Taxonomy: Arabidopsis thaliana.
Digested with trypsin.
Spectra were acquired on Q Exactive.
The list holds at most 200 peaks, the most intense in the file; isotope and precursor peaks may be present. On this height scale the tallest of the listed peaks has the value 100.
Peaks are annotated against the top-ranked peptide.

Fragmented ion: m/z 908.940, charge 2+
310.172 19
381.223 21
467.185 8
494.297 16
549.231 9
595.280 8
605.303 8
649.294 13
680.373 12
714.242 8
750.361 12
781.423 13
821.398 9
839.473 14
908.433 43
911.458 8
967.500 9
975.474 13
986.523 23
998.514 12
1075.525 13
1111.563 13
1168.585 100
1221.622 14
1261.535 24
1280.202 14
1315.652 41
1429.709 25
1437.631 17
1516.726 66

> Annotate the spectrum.
310.172 [y2]; 494.297 [y4]; 680.373 [y5]; 781.423 [y6]; 967.500 [y7]; 1111.563 [y9]; 1168.585 [y10]; 1315.652 [y11]; 1429.709 [y12]; 1516.726 [y13]; 649.294 [b7]; 750.361 [y13-17^2+]; 821.398 [y15-17^2+]

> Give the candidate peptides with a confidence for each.
SAAASNFGSGWTWLAYK
Assignment confidence: 99%

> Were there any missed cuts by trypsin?
None were missed.